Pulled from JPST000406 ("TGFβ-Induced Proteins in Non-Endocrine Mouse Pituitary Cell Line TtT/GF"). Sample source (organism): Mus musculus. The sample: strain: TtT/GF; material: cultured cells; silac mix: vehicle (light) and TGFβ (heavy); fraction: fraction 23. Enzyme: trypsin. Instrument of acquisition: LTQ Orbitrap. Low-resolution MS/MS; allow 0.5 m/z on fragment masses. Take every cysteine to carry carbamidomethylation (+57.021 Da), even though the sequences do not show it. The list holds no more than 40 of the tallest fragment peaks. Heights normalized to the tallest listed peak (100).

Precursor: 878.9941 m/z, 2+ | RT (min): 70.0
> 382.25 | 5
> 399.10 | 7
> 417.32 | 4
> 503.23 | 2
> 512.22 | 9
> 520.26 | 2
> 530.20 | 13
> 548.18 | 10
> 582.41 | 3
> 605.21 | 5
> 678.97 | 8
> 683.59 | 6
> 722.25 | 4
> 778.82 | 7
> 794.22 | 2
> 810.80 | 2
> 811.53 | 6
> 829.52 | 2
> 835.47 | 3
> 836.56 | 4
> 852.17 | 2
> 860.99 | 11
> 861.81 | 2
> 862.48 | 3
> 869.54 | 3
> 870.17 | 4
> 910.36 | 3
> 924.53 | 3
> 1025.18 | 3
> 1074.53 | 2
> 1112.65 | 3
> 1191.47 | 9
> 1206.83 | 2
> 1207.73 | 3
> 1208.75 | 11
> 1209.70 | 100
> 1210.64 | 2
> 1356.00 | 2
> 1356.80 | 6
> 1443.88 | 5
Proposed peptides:
1. VTLSFPSTLQTGTGTLK[+6.0201] (near certain, 99%)
Mods: a heavy SILAC label on K17; Chemical formula: C72[13C]6H131N19O26; Calculated mass: 1755.9714 Da; Share of listed intensity explained: 62%; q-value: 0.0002; Protein match: Puromycin-sensitive aminopeptidase (Npepps, Q11011); Position in protein: 130-146; Protein's organism: Mus musculus; Order not shown by the fragments: T2-L3, S7-T8, G12-K17
Fragment ions: 520.26 (a5), 530.20 (b5-18), 548.18 (b5 or y11-18^2+), 582.41 (y6), 678.97 (y13^2+), 683.59 (y7), 811.53 (y8), 829.52 (y16^2+), 870.17 (parent-18^2+), 924.53 (y9), 1074.53 (b10), 1112.65 (y11), 1209.70 (y12), 1210.64 (y12 13C), 1356.80 (y13), 1443.88 (y14)